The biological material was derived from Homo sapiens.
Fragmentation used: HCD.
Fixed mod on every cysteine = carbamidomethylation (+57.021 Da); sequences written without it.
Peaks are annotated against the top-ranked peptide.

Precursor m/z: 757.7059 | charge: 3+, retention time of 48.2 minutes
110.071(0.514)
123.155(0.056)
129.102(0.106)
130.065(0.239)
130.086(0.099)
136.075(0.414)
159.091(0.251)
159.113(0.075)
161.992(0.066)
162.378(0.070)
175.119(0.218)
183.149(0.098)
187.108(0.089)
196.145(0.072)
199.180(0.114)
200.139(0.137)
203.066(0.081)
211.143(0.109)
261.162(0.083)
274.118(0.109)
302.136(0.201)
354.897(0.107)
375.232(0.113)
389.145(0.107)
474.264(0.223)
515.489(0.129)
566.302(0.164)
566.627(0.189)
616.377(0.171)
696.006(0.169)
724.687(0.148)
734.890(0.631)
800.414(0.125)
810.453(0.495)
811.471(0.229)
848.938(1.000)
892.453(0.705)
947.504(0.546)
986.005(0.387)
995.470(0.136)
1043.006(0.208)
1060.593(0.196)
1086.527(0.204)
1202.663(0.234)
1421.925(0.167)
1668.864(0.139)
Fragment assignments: 175.119: y1; 375.232: y3; 616.377: y5; 810.453: y7; 947.504: y8; 474.264: y8 2+; 1060.593: y9; 1202.663: y11; 734.890: y13 2+; 800.414: y14 2+; 848.938: y15 2+; 892.453: y16 2+; 1043.006: y18 2+; 1086.527: y19 2+; 724.687: y19 3+; 187.108: b2; 302.136: b3; 159.113: a2; 203.066: internal SD; 274.118: internal WS; 389.145: internal SDW; 110.071: immonium H; 159.091: immonium W
Suggested sequence: VSDWSPMHEAAIHGHQLSLR, 99%
Modified residues: none; Chemical formula: C99H151N31O29S; Precursor mass error: -2.5 ppm; Matched intensity: 66%; Species: Homo sapiens; Order taken from the database: H8-E9, G14-H15, Q16-L17, S18-L19